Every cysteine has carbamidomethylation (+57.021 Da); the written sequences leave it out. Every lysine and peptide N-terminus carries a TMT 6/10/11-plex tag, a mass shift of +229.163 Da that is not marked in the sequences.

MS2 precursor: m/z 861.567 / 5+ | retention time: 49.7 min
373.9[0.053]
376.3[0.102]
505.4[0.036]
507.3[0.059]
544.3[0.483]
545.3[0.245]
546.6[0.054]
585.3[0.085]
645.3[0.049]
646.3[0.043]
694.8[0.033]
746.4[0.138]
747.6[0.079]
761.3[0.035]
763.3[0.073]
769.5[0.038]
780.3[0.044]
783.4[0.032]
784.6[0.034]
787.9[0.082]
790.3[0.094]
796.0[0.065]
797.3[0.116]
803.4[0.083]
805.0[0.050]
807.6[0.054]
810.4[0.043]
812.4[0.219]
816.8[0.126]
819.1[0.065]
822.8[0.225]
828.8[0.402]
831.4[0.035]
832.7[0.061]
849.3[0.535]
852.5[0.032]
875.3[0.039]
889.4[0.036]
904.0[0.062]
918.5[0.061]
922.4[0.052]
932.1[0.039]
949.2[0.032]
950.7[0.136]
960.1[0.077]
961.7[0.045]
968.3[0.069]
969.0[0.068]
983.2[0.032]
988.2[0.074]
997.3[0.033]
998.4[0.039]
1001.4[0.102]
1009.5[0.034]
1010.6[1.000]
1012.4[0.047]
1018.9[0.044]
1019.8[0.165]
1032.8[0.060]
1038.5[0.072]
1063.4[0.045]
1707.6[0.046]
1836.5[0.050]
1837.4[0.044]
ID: EPEMPGPREES[+79.9663]EEEEDEDDEEEEEEEKEK [probable, 90%]
Modifications: phosphorylation on S11 | Monoisotopic mass: 4302.8139 Da | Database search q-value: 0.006 | From protein: Protein DEK (DEK, P35659) | Location: 22-50 | Taxon: Homo sapiens | Stretches of unproven order: E1-E3, M4-E13, D16-E17, D18-E20, E21-K27
Assigned peaks:
m/z 376.3: y1
m/z 505.4: y2
m/z 585.3: b3
m/z 790.3: b12-H3PO4^2 or y15^3
m/z 819.1: y9^2
m/z 852.5: b6-H2O
m/z 904.0: b13^2
m/z 998.4: y12^2
m/z 1032.8: b15^2

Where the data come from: Sample species: Homo sapiens. Recorded for this sample: strain: HEK293T; material: cells; extract: phosphopeptide enrichment (Fe-NTA); fraction: 2. The protein sample was treated with trypsin for digestion. Spectra from Orbitrap Fusion Lumos, fragmentation method CID. Fragment tolerance: 0.5 m/z.